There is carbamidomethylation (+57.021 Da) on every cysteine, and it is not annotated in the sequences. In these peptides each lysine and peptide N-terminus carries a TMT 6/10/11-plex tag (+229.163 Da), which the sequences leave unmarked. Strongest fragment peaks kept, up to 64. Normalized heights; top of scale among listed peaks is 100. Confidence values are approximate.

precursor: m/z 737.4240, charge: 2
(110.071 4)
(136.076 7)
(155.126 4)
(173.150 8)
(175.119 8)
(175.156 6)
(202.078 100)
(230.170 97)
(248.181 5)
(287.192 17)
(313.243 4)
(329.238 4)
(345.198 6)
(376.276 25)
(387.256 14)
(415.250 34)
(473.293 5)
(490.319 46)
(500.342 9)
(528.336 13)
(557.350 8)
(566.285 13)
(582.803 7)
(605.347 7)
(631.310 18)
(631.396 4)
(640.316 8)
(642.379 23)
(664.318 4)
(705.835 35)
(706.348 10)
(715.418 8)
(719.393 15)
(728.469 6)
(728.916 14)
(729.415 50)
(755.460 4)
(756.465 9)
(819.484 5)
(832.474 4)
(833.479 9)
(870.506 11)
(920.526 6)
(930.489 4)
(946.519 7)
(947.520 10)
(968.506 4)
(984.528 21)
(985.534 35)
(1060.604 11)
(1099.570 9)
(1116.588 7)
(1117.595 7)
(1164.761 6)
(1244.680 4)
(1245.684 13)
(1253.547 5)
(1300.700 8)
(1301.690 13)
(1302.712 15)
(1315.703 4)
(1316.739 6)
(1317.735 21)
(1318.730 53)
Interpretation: GQLNLNDNK [99%]
PTMs: only the fixed ones; Elemental formula: C57[13C]8H110N16[15N]2O20; Theoretical neutral mass: 1472.8353 Da; Intensity explained: 37%; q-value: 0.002; Protein match: TonB-dependent siderophore receptor (EU348_10515, A0A411DMP3); Protein positions: 559-567; Residues whose order the peaks leave open: none
Matched peaks:
m/z 230.170: whole tag
m/z 490.319: y2
m/z 415.250: b2
m/z 376.276: y1
m/z 642.379: b4
m/z 984.528: b7
m/z 287.192: b1
m/z 719.393: y4
m/z 728.916: p-NH3(2+)
m/z 387.256: a2
m/z 528.336: b3
m/z 500.342: a3
m/z 946.519: y6
m/z 605.347: y3
m/z 473.293: y2-NH3
m/z 755.460: b5
m/z 832.474: y5

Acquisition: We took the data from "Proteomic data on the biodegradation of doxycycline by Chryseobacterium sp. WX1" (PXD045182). The origin of the sample is Chryseobacterium sp. P567. Recorded for this sample: strain: WX1; material: cells; time: 24 h; medium: doxycycline degradation medium. Digestion was done with trypsin. The fragmentation method was HCD, and the measurements were made on Orbitrap Exploris 480.